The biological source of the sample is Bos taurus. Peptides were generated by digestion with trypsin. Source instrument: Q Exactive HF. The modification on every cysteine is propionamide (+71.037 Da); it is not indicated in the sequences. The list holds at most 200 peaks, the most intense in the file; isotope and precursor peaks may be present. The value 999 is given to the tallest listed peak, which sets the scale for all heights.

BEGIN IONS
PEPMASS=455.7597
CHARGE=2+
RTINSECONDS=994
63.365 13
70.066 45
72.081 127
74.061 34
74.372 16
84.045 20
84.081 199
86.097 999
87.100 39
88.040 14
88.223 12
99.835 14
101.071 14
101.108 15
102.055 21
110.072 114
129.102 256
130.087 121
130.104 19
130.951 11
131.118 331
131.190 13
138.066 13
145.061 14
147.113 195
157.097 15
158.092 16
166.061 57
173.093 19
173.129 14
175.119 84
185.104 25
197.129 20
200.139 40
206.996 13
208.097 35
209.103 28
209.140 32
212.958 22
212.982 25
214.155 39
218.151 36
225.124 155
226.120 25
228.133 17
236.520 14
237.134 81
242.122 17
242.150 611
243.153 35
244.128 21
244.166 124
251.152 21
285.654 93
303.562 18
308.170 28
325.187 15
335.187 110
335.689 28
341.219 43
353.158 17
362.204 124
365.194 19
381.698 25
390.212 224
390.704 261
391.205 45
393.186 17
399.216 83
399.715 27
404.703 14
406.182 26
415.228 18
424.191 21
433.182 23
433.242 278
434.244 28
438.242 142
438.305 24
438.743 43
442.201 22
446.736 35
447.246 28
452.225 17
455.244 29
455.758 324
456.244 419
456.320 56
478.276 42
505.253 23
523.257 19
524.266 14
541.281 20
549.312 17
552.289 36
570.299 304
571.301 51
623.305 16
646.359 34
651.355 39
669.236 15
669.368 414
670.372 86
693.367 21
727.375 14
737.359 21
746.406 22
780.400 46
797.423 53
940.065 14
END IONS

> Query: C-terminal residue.
That is lysine (K).

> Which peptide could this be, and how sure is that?
LQVHAGSAK, probability 99%

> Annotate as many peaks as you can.
imm L/I: 86.097
b2+: 242.150
y7+: 669.368
precursor++: 455.758
y6+: 570.299
y5+: 433.242
y8-NH3++: 390.704
y1-H2O+: 129.102
y8-H2O++: 390.212
imm K-NH3: 84.081
y1+: 147.113
b2-NH3+: 225.124
imm V: 72.081
y4+: 362.204
y1-NH3+: 130.087
imm H: 110.072
y7++: 335.187
y6++: 285.654
y7+ 13C: 670.372
y8++: 399.216
int VH: 237.134
y8+: 797.423
y6+ 13C: 571.301
y8-NH3+: 780.400
y8-NH3++ 13C: 391.205
b3+: 341.219
b4+: 478.276
y2-H2O+: 200.139
y7-H2O+: 651.355
imm L/I 13C: 87.100
a2+: 214.155
y2+: 218.151
y6-H2O+: 552.289
b2+ 13C: 243.153
int VH-CO: 209.140
y5+ 13C: 434.244
int VHA: 308.170
int HA: 209.103
y7++ 13C: 335.689
precursor-NH3++: 447.246
y8++ 13C: 399.715
b8-H2O+: 746.406
b7+: 693.367
imm Q-NH3: 84.045
y4-NH3++: 173.093
int QVH: 365.194
y1-H2O+ 13C: 130.104
y5-H2O+: 415.228
int QV: 228.133
b5+: 549.312
int HAGS: 353.158
imm K: 101.108
imm Q: 101.071
int GS: 145.061

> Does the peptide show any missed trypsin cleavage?
No missed sites.

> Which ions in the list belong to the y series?
y1, y2, y4, y5, y6, y7 and y8.

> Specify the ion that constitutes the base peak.
At m/z 86.097 the ion is imm L/I, which denotes the immonium ion of leucine or isoleucine.